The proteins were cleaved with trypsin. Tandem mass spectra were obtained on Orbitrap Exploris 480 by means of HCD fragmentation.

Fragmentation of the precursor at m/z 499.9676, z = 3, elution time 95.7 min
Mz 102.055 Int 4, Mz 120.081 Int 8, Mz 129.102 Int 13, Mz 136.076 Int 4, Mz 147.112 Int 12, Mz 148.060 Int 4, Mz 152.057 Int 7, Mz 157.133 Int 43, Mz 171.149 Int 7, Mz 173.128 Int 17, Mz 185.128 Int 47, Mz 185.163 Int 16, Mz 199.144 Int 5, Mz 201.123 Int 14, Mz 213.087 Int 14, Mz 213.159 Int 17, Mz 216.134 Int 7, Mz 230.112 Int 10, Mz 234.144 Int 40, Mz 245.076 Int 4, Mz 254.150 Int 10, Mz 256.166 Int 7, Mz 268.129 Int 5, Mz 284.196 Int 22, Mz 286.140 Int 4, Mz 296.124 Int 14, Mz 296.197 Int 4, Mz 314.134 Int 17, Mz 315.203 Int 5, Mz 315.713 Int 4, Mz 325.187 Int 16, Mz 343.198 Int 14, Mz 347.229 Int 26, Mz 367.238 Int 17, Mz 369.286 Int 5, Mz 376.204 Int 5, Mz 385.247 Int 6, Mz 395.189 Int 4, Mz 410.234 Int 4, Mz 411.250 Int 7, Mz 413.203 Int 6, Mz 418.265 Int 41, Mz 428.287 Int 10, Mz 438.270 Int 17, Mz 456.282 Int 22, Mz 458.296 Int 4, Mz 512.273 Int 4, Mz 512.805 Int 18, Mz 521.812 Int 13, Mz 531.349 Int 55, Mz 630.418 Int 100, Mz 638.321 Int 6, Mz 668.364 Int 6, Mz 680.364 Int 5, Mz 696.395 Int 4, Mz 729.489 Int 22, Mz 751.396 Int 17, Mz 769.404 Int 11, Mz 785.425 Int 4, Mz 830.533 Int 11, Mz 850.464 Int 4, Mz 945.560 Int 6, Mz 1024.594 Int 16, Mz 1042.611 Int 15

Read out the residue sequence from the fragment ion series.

The precursor is at m/z 499.9676, its charge is 3+, and its neutral mass is 1496.881 Da.

Reading from the C-terminal end, the y series starts at water plus a proton (19.018):
y1 147.112: +128.094 = K
y2 234.144: +87.032 = S
y3 347.229: +113.085 = L/I
y4 418.265: +71.036 = A
y5 531.349: +113.084 = L/I
y6 630.418: +99.069 = V
y7 729.489: +99.071 = V
y8 830.533: +101.044 = T
y9 945.560: +115.027 = D
y10 1042.611: +97.051 = P
From the last y ion to the whole peptide (MH+): 455.28 = an unread stretch

b-ion series, N-terminus onward, starting at 1.007 (a proton):
b2 185.128: +184.121 = a gap that could be A + L/I
b3 256.166: +71.038 = A
b4 343.198: +87.032 = S
b5 456.282: +113.084 = L/I
b7 668.364: +212.082 = a gap that could be D + P
b8 769.404: +101.040 = T

Combined: [184.121]ASLPDTVVLALSK. These steps give only the mass of each gap. Read L as L or I.

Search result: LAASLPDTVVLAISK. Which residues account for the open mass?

184.121: LA, 184.121 by calculation
Total: 1496.881 Da calculated, 1496.881 Da from the precursor.

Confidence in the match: 99%
Marked peaks:
mz,ion
147.112,y1+
234.144,y2+
347.229,y3+
418.265,y4+
531.349,y5+
630.418,y6+
315.713,y6++
729.489,y7+
830.533,y8+
945.560,y9+
1042.611,y10+
521.812,y10++
185.128,b2+
256.166,b3+
343.198,b4+
456.282,b5+
668.364,b7+
769.404,b8+
129.102,y1-H2O+
216.134,y2-H2O+
201.123,y4-NH3++
1024.594,y10-H2O+
512.805,y10-H2O++
325.187,b4-H2O+
438.270,b5-H2O+
751.396,b8-H2O+
850.464,b9-H2O+
157.133,a2+
315.203,a4+
428.287,a5+
171.149,internal-VV-CO
185.163,internal-VL-CO
199.144,internal-VV
213.087,internal-PD
213.159,internal-VL
230.112,internal-AAS
284.196,internal-VLA
296.124,internal-PDT-H2O
314.134,internal-PDT
385.247,internal-LAIS
413.203,internal-SLPD
512.273,internal-PDTVV